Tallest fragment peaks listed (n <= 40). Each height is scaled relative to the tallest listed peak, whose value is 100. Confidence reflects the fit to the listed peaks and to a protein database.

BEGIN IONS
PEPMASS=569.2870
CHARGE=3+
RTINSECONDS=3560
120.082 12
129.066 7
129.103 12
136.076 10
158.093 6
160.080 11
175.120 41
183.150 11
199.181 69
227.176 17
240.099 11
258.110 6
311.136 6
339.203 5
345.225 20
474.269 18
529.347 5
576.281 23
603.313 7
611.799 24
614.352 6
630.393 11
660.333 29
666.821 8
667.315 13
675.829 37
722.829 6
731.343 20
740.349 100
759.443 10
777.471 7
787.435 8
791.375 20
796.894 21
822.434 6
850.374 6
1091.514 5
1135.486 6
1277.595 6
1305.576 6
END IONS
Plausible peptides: no peptide assigned
Neutral mass: 1704.839 Da

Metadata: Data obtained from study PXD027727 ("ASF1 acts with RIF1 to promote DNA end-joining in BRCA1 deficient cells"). Species of origin: Homo sapiens. The sample: strain: HEK293T; material: cells; genotype: SFB tag knock-in at endogenous RIF1 N-terminus; treatment: bait: SFB-RIF1; extract: chromatin fraction, tandem affinity purification. enzyme=trypsin. Mass spectrometer: Q Exactive HF. Fragmentation method: HCD.